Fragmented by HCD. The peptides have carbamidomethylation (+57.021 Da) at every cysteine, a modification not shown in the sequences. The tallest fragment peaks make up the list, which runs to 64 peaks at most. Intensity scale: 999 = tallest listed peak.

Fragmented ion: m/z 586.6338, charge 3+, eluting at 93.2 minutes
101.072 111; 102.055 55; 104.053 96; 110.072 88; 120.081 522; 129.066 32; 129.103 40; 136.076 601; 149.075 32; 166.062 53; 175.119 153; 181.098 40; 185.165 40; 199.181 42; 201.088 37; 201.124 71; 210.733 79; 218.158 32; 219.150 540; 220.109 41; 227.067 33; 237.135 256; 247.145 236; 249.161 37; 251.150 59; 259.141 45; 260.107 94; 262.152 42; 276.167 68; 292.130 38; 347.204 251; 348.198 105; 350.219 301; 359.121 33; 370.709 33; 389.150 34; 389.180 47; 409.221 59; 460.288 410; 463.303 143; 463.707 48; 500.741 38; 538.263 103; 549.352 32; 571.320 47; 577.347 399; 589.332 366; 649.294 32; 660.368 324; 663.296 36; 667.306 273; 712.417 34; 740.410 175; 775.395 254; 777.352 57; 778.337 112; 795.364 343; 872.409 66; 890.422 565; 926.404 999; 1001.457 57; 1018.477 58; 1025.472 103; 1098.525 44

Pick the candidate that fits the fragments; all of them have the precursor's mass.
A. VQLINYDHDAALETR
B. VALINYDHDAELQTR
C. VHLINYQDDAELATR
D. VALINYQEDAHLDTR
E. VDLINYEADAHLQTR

Answer: C

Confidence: 99%
Identified fragments:
* 101.072 = immonium Q
* 102.055 = immonium E
* 110.072 = immonium H
* 136.076 = immonium Y
* 175.119 = y1
* 201.088 = AE internal
* 237.135 = b2
* 251.150 = HL internal
* 259.141 = y2-NH3
* 276.167 = y2
* 292.130 = YQ internal
* 347.204 = y3
* 350.219 = b3
* 359.121 = QDD internal
* 370.709 = b6(2+)
* 460.288 = y4
* 463.303 = b4
* 500.741 = y9-H2O(2+)
* 549.352 = a5
* 571.320 = y5-H2O
* 577.347 = b5
* 589.332 = y5
* 660.368 = y6
* 712.417 = a6
* 740.410 = b6
* 775.395 = y7
* 872.409 = y8-H2O
* 890.422 = y8
* 1001.457 = y9-NH3
* 1018.477 = y9
* 1098.525 = b9